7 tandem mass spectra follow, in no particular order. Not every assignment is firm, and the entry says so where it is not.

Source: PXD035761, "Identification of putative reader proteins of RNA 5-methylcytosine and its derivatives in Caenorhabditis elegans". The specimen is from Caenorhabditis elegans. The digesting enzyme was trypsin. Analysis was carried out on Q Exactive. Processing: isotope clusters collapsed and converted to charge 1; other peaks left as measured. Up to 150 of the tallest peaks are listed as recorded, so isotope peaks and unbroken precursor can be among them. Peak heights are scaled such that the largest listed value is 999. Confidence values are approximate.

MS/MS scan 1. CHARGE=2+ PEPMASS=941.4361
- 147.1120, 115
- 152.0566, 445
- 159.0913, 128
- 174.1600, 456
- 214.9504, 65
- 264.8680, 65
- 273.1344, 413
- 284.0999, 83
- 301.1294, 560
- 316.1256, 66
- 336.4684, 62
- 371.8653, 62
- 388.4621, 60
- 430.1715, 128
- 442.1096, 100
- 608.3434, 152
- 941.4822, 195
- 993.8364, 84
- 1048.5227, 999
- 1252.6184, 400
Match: NWEEAGFPDEVYQAVK, high
Mods: none; Monoisotopic mass: 1880.8581 Da; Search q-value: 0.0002; Measured neutral mass: 1880.858 Da
Peak assignments:
147.11	y1
608.34	y5
1048.52	y9
1252.62	y11
301.13	b2
430.17	b3
284.10	b2-NH3
273.13	a2
159.09	immonium W

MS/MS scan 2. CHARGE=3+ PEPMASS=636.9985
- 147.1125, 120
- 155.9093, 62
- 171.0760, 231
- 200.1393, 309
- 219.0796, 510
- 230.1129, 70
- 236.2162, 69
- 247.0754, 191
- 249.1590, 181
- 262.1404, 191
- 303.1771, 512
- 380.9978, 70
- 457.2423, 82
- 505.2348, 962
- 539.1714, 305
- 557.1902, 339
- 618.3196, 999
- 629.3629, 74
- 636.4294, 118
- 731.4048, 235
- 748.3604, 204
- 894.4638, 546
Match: NIQTQYPGIYILSDAGR, high
Mods: none; Monoisotopic mass: 1907.9741 Da; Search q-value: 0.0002; Measured neutral mass: 1907.974 Da
Peak assignments:
303.18	y3
505.23	y5
618.32	y6
731.40	y7
894.46	y8
457.24	b4
748.36	b6
200.14	a2
230.11	internal QT

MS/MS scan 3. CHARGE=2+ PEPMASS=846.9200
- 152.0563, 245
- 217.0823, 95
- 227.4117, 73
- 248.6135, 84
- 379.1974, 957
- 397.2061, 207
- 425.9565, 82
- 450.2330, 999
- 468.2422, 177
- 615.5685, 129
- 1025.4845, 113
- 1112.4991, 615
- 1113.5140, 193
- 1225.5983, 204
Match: (-17.03)-QLATAISELQDYETK, high
Mods: cyclisation to pyroglutamate on the N-terminus; Monoisotopic mass: 1691.8254 Da; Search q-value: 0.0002; Measured neutral mass: 1691.825 Da
Peak assignments:
1025.48	y8
1112.50	y9
1225.60	y10
397.21	b4
468.24	b5
379.20	b4-H2O
450.23	b5-H2O
217.08	internal SE

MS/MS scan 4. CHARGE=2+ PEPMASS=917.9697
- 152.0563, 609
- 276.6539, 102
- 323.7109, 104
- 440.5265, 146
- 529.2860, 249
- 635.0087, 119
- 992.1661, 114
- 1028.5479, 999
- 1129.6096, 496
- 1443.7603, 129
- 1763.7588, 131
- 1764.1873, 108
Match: DLYSNLTPTTSIPWAR, high
Mods: none; Monoisotopic mass: 1833.9261 Da; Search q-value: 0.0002; Measured neutral mass: 1833.925 Da
Peak assignments:
529.29	y4
1028.55	y9
1129.61	y10
1443.76	y13

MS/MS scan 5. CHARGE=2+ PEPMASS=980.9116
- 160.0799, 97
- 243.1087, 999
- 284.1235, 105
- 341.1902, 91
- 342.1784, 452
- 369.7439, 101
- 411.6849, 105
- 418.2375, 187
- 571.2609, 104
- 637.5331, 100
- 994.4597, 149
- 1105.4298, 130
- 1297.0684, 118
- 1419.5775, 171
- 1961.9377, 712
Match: NQVAEWQSSMNYC(+57.02)TDK, high
Mods: carbamidomethylation on C13; Monoisotopic mass: 1959.8091 Da; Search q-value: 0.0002; Measured neutral mass: 1959.809 Da
Peak assignments:
1105.43	y9
1419.58	y11
243.11	b2
342.18	b3

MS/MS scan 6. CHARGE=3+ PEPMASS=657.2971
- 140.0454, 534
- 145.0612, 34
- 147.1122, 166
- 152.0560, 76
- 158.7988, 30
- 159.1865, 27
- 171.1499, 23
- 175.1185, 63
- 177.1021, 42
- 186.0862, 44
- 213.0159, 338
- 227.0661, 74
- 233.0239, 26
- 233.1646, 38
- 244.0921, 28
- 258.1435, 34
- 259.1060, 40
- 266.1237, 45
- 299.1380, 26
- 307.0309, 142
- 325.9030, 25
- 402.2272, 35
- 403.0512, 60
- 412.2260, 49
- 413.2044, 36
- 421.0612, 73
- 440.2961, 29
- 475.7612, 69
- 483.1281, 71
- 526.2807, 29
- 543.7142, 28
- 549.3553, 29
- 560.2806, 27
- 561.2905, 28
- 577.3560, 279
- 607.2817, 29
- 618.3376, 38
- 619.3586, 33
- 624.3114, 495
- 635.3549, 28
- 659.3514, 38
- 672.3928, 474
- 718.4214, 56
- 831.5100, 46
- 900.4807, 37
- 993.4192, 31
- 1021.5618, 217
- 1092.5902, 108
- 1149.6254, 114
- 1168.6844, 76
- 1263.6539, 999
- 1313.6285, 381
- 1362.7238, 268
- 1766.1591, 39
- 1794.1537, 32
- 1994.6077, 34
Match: SGNFEDEGYANNPSDLIK, high
Mods: none; Monoisotopic mass: 1968.8701 Da; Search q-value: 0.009; Measured neutral mass: 1968.869 Da
Peak assignments:
147.11	y1
672.39	y6
900.48	y8
145.06	b2
259.11	b3

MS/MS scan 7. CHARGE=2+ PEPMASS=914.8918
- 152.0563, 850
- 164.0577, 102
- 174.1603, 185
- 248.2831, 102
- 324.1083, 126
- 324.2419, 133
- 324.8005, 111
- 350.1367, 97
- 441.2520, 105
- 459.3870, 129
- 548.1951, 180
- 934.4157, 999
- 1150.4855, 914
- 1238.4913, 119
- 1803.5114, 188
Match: DSFDTISEPDSFDEPK, low
Measured neutral mass: 1827.769 Da
Peak assignments:
934.42	y8
1150.49	y10
350.14	b3
548.20	b5-H2O